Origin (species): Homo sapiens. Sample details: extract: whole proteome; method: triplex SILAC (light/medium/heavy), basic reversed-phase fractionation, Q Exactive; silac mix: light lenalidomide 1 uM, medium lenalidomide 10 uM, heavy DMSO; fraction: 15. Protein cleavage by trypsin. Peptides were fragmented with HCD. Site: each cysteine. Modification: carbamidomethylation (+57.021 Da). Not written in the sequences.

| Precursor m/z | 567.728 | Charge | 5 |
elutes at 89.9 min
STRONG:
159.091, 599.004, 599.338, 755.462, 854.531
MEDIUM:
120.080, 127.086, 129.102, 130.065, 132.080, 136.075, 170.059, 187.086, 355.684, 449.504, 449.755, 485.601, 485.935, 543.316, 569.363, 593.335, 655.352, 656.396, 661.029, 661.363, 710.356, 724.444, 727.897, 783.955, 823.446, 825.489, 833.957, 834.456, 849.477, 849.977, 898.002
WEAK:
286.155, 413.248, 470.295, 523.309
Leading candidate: ATIKEIVVWPMLRPDIFTGLRGPPK (good)
Modifications: none; Matched intensity: 74%; Residues whose order the peaks leave open: A1-E5, L12-F17, G19-K25
Peak annotations: {"120.080": "imm F", "129.102": "y1-H2O", "159.091": "imm W", "286.155": "internal-VW", "413.248": "y8²⁺", "470.295": "internal-KEIV", "543.316": "b5", "599.004": "y16³⁺", "599.338": "y16³⁺ M+1", "656.396": "b6", "661.029": "y17³⁺", "661.363": "y17³⁺ M+1", "724.444": "y7", "755.462": "b7", "783.955": "y14²⁺", "825.489": "y8", "849.477": "y15²⁺", "849.977": "y15²⁺ M+1", "854.531": "b8", "898.002": "y16²⁺"}